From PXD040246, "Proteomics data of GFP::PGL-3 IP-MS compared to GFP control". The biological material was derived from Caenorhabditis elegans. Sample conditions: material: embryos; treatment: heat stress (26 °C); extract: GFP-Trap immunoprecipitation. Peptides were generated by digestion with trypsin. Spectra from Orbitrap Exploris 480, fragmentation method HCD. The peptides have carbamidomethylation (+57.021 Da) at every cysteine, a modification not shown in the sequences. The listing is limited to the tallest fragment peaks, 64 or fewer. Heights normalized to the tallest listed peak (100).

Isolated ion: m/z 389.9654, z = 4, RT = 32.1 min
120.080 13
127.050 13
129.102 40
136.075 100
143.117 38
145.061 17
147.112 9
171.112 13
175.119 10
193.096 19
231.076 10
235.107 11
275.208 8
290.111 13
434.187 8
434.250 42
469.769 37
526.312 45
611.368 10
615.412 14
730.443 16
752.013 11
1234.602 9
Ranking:
- DGYAVIAHDGIGLKK, very high
Modified residues: none; Formula: C70H113N19O21; Intensity explained: 79%; Bonds covered: 8 of 14; Protein match: MoaB/Mog domain-containing protein (moc-1, G5EGH2); Taxon: Caenorhabditis elegans; Precursor neutral mass: 1555.832 Da
Explained peaks: {"147.11": "y1", "275.21": "y2", "615.41": "y6", "730.44": "y7", "434.25": "y8 2+", "469.77": "y9 2+", "526.31": "y10 2+", "611.37": "y12 2+", "129.10": "y1-H2O", "145.06": "a2", "143.12": "AV-CO internal", "171.11": "AV internal", "235.11": "YA internal", "136.08": "Imm-Y"}